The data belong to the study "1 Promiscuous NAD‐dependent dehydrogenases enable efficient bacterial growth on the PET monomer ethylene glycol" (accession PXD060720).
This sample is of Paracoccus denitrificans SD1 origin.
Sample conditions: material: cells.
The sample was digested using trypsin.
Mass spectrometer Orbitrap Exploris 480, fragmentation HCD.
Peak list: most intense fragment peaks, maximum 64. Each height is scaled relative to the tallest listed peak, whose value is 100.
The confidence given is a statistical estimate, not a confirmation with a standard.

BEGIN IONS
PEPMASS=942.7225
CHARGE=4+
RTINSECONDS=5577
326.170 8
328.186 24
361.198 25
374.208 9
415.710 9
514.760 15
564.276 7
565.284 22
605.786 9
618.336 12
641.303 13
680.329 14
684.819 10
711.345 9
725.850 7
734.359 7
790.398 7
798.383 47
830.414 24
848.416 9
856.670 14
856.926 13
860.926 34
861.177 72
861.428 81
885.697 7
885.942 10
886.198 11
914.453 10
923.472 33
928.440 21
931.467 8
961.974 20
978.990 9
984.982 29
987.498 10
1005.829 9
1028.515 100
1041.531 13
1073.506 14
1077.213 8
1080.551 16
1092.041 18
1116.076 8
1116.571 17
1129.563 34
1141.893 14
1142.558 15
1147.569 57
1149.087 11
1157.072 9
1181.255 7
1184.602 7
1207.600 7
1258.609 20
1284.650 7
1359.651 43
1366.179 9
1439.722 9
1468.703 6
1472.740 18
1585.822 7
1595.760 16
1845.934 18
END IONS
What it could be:
* DLVPDLTHFYAQHASVQPYLITETPTPDKEWR, probability 0.99
Modified residues: none
Chemical formula: C173H255N43O52
Precursor mass error: -0.6 ppm
Share of listed intensity explained: 71%
Bonds covered: 18 of 31
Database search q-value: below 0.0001
Protein match: Succinate dehydrogenase iron-sulfur subunit (sdhB, Q59662)
Position in protein: 124-155
Species: Paracoccus denitrificans
Order not fixed by the main ion series: D1-L2, P4-Q12, P18-Y19, P27-D28, K29-E30, W31-R32
Peak identities: PDL internal at 326.170; b3 at 328.186; y2 at 361.198; PYL internal at 374.208; y6^2 at 415.710; y8^2 at 514.760; PDLTH internal at 564.276; y9^2 at 565.284; y4 at 618.336; y11^2 at 680.329; PDLTHF internal at 711.345; y6 at 830.414; b15^2 at 848.416; y29^4 at 860.926; y29^4+i at 861.177; y29^4+2i at 861.428; y30^4 at 885.697; y30^4+i at 885.942; y30^4+2i at 886.198; y15^2 at 923.472; y7 at 931.467; b17^2 at 961.974; y16-NH3^2 at 978.990; y16^2 at 987.498; y8 at 1028.515; y18^2 at 1080.551; b19^2 at 1092.041; y19^2 at 1116.076; y19^2+i at 1116.571; y9 at 1129.563; y29^3 at 1147.569; y20^2 at 1184.602; y10 at 1258.609; y11 at 1359.651; y12 at 1472.740; y13 at 1585.822; y15 at 1845.934